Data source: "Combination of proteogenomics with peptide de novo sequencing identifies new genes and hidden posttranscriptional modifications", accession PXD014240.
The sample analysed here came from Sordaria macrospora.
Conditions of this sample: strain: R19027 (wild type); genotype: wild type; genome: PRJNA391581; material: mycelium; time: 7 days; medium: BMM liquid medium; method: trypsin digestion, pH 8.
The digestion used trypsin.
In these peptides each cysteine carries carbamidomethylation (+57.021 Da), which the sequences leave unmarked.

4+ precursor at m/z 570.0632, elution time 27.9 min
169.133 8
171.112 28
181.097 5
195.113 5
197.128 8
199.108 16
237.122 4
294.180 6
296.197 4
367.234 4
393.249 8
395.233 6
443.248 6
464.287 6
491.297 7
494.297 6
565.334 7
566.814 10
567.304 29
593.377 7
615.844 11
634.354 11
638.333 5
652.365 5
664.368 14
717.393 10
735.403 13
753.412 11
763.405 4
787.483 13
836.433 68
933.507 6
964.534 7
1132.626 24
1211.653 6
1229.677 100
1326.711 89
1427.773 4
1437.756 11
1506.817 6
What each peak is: 567.30 y5; 638.33 y6 +A; 836.43 y8 +PT; 964.53 y9 +K; 1132.63 y11 +PA; 566.81 y11^2+; 1229.68 y12 +P; 1326.71 y13 +P; 1427.77 y14 +T; 199.11 b2 +TP; 395.23 b4 +PV; 494.30 b5 +V; 565.33 b6 +A; 652.37 b7 +S; 753.41 b8 +T; 1211.65 y12-H2O; 1506.82 y15-H2O; 181.10 b2-H2O; 634.35 b7-H2O; 735.40 b8-H2O; 933.51 b10-H2O; 171.11 a2; 367.23 a4; 169.13 internal PV-CO; 195.11 internal PP; 197.13 internal PV; 294.18 internal PPV; 296.20 internal PVV; 393.25 internal PPVV; 464.29 internal PPVVA; 491.30 internal PPPAK
Shortlist:
1. TPPVVASTPTPPPAKPTAPTHGR (confidence 0.98)
Modified residues: none | Calculated mass: 2276.2277 Da | Share of listed intensity explained: 87% | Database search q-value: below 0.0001 | From protein: MIF4G domain-containing protein (SMACR_02142, A0A8S8ZRA9) | Protein positions: 464-486 | Organism: Sordaria macrospora | Measured neutral mass: 2276.224 Da